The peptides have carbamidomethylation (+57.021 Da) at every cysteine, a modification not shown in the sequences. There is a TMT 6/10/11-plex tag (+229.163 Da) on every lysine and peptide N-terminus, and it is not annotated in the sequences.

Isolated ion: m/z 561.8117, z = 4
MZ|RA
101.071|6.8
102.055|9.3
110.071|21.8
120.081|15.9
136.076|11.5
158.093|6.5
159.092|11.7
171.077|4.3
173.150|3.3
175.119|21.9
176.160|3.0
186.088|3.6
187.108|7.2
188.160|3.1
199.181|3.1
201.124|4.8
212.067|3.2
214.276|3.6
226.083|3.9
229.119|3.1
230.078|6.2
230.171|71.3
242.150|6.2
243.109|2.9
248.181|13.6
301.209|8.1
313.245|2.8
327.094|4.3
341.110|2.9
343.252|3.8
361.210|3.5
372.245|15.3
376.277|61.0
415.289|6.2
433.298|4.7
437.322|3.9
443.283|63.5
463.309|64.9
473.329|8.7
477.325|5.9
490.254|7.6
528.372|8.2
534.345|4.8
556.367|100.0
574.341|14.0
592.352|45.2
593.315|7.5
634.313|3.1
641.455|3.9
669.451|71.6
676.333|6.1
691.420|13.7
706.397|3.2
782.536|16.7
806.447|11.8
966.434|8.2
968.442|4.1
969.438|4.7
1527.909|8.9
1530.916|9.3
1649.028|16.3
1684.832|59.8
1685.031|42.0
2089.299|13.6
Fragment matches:
y1	376.277
y2	463.309
y3	592.352
y4	691.420
y5	806.447
b1	301.209
b2	372.245
b3	443.283
b4	556.367
b5	669.451
b6	782.536
y3-H2O	574.341
a3	415.289
a4	528.372
a5	641.455
NA-CO internal	158.093
NA internal	186.088
VE-CO internal	201.124
VE internal	229.119
ND internal	230.078
LQ internal	242.150
QN internal	243.109
immonium Q	101.071
immonium E	102.055
tag ion	230.171
Putative IDs:
1) AAALLLQNDNNADVESK (prob. 99%)
Modified residues: only the fixed ones
Precursor mass error: +0.6 ppm
Matched intensity: 63%
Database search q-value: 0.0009
Organism: Homo sapiens
Observed mass: 2243.218 Da

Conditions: Species sampled: Homo sapiens. Conditions of this sample: strain: iPSC line with NKX2-1 GFP and SFTPC tdTomato reporters; material: iPSC-derived alveolar epithelial type 2 cells; genotype: doxycycline-inducible KRAS G12D in AAVS1; extract: whole proteome; tmt mix: doxycycline vs vehicle. The protease used was trypsin. The data come from Q Exactive HF-X. Charge deconvolution was applied to those fragments whose charge was readable.